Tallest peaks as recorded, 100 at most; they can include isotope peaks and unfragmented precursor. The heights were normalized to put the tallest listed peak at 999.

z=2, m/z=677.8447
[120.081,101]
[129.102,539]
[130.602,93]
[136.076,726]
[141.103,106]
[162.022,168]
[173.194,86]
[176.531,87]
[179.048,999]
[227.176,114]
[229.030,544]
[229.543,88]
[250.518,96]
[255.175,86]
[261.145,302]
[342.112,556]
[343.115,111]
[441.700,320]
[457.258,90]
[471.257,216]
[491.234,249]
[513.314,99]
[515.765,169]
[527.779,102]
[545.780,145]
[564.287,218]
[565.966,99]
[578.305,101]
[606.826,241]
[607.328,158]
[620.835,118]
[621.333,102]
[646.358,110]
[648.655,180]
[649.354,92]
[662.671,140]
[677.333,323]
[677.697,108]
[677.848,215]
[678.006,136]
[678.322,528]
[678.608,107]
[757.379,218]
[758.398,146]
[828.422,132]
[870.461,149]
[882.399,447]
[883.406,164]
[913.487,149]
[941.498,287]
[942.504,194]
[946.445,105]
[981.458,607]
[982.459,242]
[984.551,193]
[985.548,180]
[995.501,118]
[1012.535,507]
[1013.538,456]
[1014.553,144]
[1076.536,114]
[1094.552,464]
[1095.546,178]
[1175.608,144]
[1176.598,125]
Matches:
1) KHTDAAEEVLLE [90%]
Calculated monoisotopic mass: 1353.6776 Da
Precursor mass error: -2.0 ppm
Share of listed intensity explained: 23%
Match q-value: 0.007
Protein match: 3-hydroxyisobutyryl-CoA hydrolase, mitochondrial (HIBCH, Q6NVY1)
Protein's organism: Homo sapiens
Observed mass: 1353.675 Da
Residues the ladder does not order: K1-E8, L11-E12
Peak labels: {"261.145": "y2", "882.399": "b8", "441.700": "b8^2", "981.458": "b9", "491.234": "b9^2", "1094.552": "b10", "1076.536": "b10-H2O", "677.848": "parent^2", "883.406": "b8 13C", "982.459": "b9 13C", "1095.546": "b10 13C"}

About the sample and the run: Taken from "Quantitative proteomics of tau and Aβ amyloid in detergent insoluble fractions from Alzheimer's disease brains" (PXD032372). Sample organism: Homo sapiens. enzyme=Lys-N. Spectra from Orbitrap Eclipse, fragmentation method HCD.